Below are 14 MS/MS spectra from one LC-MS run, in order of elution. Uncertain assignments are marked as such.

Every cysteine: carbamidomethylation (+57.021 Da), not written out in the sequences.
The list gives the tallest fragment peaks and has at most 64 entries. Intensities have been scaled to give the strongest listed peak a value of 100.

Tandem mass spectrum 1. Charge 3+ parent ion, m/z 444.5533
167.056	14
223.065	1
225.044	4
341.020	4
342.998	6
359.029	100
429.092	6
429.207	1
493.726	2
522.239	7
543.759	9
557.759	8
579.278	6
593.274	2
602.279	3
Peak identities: 429.207 [b6 2+]; 493.726 [b7 2+ +E]; 522.239 [b8 2+ +G]; 557.759 [b9 2+ +A]; 593.274 [b10 2+ +A]; 579.278 [y10-H2O 2+]
Sequence: RDREWNEGAAK (90%)
Modifications: none
Explained intensity: 15%
Source protein: Thioredoxin (SPO3423, Q5LMY9)
Observed mass: 1330.638 Da
Order not shown by the fragments: R1-N6

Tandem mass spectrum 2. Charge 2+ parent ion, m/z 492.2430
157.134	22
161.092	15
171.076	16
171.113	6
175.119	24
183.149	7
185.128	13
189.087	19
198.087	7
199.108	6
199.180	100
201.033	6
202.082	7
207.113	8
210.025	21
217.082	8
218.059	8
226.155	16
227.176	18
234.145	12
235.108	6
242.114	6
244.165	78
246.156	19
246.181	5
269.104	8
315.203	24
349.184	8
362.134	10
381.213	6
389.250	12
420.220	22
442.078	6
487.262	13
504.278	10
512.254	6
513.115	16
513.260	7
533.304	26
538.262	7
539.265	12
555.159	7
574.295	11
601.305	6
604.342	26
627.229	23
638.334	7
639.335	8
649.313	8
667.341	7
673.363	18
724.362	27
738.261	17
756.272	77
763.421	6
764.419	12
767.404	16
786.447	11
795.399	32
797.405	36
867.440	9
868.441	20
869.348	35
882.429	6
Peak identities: 175.119 [y1 +R]; 389.250 [y3 +LT]; 504.278 [y4 +D]; 667.341 [y5 +Y]; 724.362 [y6 +G]; 795.399 [y7 +A]; 882.429 [y8 +S]; 189.087 [b2 +TS]; 171.076 [b2-H2O]; 242.114 [b3-H2O]; 161.092 [a2]
Sequence: TSAGYDLTR (98%)
Modifications: none
Explained intensity: 16%
Source protein: D-lactate dehydrogenase (cytochrome) (SPO0634, Q5LVR6)
Observed mass: 982.471 Da
Order not shown by the fragments: L7-T8
Further peaks fit a co-eluting peptide: GGSMHMFSK (2+), giving 202.082 [b3]; 234.145 [y2]; 381.213 [y3]; 512.254 [y4]; 649.313 [y5]

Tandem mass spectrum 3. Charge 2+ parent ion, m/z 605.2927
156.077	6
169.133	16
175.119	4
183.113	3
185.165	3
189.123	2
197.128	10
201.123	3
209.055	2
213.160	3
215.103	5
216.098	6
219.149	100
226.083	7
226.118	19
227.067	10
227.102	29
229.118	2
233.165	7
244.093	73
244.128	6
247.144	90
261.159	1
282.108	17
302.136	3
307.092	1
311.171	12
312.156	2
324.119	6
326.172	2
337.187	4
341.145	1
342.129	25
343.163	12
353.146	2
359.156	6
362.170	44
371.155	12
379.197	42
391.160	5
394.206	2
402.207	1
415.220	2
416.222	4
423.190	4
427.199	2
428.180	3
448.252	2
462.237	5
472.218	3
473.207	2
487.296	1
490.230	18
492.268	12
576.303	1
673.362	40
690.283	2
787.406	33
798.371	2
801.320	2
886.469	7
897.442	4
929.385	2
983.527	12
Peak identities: no assignments
Sequence: no peptide assigned
Observed mass: 1208.571 Da

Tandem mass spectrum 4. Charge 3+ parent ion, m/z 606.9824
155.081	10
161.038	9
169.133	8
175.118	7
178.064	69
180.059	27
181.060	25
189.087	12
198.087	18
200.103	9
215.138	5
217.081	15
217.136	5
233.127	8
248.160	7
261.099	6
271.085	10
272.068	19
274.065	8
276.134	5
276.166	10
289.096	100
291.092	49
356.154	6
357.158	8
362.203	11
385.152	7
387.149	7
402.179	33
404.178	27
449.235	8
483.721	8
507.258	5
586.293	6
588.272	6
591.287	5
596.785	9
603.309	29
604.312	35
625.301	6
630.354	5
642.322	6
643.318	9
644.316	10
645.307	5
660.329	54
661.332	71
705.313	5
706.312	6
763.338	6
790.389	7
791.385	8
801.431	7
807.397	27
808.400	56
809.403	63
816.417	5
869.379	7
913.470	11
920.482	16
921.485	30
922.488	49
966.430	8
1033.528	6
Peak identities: 175.118 [y1 +R]; 630.354 [y6]; 816.417 [y8 +GE]; 913.470 [y9 +P]; 200.103 [b3 +GAA]; 586.293 [b13-H2O 2+]
Sequence: GAAVVATHQAPGEAAALER (35%)
Observed mass: 1817.925 Da

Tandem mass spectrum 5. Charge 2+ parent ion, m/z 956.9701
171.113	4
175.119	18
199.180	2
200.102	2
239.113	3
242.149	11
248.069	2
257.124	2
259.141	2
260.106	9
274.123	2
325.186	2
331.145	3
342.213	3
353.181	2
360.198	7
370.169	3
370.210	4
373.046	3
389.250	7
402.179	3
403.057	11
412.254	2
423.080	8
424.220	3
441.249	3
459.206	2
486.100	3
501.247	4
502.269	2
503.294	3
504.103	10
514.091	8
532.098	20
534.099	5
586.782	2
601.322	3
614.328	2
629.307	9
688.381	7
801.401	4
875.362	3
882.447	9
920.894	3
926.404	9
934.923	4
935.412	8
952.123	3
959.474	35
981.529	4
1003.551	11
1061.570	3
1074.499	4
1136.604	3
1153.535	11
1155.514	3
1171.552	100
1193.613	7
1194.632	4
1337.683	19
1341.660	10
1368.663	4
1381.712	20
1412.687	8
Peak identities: no assignments
Sequence: no confident match
Observed mass: 1911.926 Da
Several fragments fit a peptide of similar m/z: VAAMQAGIPNGTPAMNVNR (2+), giving 171.113 [b2]; 175.119 [y1]; 242.149 [b3]; 501.247 [b5]; 629.307 [b7]; 801.401 [y7]; 959.474 [y9]

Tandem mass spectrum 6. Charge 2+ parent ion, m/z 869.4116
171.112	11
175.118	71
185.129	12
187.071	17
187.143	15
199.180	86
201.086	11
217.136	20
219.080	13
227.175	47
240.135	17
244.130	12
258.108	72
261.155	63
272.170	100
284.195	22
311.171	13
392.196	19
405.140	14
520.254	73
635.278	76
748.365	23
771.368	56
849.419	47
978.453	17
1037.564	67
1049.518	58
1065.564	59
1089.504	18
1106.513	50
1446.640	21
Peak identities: no assignments
Sequence: unidentified
Observed mass: 1736.809 Da

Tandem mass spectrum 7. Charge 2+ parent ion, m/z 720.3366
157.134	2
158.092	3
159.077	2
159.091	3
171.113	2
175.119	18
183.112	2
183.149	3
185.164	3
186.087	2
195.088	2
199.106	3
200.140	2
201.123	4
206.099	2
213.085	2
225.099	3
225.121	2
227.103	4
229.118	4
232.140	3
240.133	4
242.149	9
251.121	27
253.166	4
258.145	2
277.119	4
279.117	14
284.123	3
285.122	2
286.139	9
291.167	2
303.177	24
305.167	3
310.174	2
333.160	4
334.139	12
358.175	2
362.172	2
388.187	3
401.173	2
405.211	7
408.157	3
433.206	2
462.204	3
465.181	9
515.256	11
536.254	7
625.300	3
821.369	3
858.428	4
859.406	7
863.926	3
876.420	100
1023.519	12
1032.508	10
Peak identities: no assignments
Sequence: not identified
Observed mass: 1438.659 Da

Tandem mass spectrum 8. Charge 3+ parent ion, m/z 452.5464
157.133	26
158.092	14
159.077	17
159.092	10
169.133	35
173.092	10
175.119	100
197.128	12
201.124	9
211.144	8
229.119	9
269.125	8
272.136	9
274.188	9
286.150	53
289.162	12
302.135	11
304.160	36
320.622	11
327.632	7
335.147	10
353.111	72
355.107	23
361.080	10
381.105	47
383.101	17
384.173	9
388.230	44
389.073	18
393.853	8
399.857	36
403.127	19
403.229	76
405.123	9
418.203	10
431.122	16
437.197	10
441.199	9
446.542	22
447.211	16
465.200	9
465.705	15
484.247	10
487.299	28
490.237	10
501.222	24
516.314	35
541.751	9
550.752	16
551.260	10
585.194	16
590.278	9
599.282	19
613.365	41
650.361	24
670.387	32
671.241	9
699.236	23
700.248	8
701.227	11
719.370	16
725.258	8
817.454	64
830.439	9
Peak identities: no assignments
Sequence: unidentified
Observed mass: 1354.617 Da

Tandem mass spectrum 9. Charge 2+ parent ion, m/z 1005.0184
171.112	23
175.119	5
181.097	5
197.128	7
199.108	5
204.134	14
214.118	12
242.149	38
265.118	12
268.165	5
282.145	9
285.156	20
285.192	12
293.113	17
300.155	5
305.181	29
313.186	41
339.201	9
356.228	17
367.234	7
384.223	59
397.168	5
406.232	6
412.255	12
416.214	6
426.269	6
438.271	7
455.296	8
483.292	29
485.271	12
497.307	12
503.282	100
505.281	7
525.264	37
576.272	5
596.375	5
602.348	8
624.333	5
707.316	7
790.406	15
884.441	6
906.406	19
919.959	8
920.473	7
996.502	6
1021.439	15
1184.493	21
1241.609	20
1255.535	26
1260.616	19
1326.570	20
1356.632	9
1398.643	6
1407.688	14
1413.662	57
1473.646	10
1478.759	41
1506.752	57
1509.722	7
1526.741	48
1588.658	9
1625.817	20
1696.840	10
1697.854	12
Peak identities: no assignments
Sequence: unassigned
Observed mass: 2008.022 Da

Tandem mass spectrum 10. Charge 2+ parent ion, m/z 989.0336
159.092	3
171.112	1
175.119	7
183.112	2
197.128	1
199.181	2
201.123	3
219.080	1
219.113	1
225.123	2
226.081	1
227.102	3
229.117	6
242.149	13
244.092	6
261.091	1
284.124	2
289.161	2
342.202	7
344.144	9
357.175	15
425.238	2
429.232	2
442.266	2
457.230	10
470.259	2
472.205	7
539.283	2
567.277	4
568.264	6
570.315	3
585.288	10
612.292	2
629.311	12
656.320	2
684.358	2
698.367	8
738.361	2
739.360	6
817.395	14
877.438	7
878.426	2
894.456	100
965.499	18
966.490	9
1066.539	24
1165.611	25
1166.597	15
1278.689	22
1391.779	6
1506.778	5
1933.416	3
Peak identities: no assignments
Sequence: none found
Observed mass: 1976.053 Da

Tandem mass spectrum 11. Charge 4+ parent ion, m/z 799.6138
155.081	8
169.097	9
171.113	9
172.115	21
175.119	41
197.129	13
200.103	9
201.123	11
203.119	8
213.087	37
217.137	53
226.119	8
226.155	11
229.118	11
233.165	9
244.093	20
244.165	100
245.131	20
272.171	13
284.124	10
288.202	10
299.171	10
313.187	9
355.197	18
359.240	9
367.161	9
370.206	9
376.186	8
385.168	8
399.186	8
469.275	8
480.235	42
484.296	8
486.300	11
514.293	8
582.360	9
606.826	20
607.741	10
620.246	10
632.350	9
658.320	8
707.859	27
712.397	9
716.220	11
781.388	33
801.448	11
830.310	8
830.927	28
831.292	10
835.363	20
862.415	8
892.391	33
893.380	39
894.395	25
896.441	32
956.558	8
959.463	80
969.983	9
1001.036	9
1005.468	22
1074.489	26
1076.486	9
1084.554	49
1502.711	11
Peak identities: no assignments
Sequence: unknown
Observed mass: 3194.426 Da
Several fragments fit a peptide of similar m/z: VAIAAGVPVIPATEVLGDDMDAIR (3+), giving 171.113 [b2]; 175.119 [y1]; 288.202 [y2]; 359.240 [y3]; 582.360 [b7]; 835.363 [y7]; 1005.468 [y9]; 1502.711 [y14]

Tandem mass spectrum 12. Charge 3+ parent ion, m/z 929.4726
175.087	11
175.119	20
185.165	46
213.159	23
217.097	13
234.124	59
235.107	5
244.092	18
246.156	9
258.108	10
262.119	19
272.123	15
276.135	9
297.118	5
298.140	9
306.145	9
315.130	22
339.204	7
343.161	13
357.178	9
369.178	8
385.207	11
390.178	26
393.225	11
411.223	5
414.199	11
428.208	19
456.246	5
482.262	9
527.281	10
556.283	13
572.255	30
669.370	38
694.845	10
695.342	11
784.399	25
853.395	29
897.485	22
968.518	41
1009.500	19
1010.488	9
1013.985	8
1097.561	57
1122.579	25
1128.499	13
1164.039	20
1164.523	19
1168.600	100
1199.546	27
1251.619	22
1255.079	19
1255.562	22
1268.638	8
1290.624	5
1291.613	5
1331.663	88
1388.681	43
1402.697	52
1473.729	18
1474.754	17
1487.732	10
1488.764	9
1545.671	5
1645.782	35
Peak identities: no assignments
Sequence: unassigned
Observed mass: 2785.396 Da
Several fragments fit a peptide of similar m/z: NFQAADDFEDFVHELRPPSPPTEE (3+), giving 262.119 [b2]; 390.178 [b3]; 572.255 [y5]; 853.395 [y8]; 1009.500 [y9]; 1122.579 [y10]; 1251.619 [y11]; 1388.681 [y12]

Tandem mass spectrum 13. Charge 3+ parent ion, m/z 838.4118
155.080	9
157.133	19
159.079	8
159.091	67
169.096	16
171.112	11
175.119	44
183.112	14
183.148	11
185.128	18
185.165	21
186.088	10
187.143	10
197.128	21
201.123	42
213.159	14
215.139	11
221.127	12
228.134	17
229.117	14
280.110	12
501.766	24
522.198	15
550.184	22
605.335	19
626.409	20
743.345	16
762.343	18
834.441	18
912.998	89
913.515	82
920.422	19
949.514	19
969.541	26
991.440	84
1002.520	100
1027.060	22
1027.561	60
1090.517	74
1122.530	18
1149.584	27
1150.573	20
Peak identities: no assignments
Sequence: no reliable match
Observed mass: 2512.214 Da

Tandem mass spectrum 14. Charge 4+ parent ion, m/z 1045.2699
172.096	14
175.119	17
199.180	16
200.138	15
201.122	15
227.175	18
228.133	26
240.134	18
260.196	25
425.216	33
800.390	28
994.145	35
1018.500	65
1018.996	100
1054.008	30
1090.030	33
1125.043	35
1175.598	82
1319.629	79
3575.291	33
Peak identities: no assignments
Sequence: unassigned
Observed mass: 4177.050 Da

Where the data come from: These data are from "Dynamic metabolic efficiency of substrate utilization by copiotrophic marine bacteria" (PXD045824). Species listed for the study: Alteromonas macleodii and Ruegeria pomeroyi DSS-3. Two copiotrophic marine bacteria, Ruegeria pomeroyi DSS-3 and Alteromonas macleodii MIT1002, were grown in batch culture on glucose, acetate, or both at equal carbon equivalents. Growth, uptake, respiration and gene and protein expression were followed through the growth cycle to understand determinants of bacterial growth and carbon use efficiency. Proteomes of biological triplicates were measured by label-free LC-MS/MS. Recorded for this sample: strain: DSS-3; material: cells; medium: acetate. Digest: trypsin. Source instrument: Orbitrap Fusion.